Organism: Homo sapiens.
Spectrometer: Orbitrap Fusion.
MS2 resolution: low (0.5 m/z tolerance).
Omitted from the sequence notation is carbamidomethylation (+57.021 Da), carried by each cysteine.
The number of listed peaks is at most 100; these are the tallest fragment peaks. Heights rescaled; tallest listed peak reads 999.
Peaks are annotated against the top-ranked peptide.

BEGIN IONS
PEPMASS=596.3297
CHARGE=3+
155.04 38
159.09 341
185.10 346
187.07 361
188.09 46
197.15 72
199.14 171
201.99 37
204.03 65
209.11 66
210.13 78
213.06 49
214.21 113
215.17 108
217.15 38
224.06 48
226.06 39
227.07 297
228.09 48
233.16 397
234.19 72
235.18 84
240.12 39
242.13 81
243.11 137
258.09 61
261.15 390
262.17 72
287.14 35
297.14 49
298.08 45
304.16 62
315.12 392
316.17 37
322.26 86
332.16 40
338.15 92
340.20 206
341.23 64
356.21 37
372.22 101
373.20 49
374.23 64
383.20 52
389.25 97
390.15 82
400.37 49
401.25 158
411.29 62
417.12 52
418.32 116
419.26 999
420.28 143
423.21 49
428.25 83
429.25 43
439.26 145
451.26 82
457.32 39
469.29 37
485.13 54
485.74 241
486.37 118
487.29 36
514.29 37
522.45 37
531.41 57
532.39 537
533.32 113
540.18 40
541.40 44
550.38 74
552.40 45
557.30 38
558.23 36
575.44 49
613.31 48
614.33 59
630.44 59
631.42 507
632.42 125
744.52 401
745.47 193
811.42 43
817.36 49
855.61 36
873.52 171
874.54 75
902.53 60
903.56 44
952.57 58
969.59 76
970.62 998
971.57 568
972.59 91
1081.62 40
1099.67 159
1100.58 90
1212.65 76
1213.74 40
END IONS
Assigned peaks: {"159.09": "a2", "185.10": "y1", "187.07": "b2", "287.14": "a3", "297.14": "b3-H2O", "304.16": "y2-H2O", "315.12": "b3", "322.26": "y2", "401.25": "y3-H2O", "419.26": "y3", "420.28": "y3 M+1", "428.25": "b4", "485.74": "y8 2+", "514.29": "y4-H2O", "532.39": "y4", "533.32": "y4 M+1", "550.38": "y9 2+", "557.30": "b5-H2O", "575.44": "b5", "631.42": "y5", "632.42": "y5 M+1", "744.52": "y6", "745.47": "y6 M+1", "817.36": "b7", "873.52": "y7", "874.54": "y7 M+1", "952.57": "y8-H2O", "970.62": "y8", "971.57": "y8 M+1", "1081.62": "y9-H2O", "1099.67": "y9", "1100.58": "y9 M+1", "1212.65": "y10", "1213.74": "y10 M+1"}
Top candidate: GEQLFLEPELVIPHR[+10.0083]
Conf.: 99%
Modifications: a heavy SILAC label on R15
Calculated monoisotopic mass: 1785.9653 Da
Error: +1.1 ppm
Order not shown by the fragments: G1-E2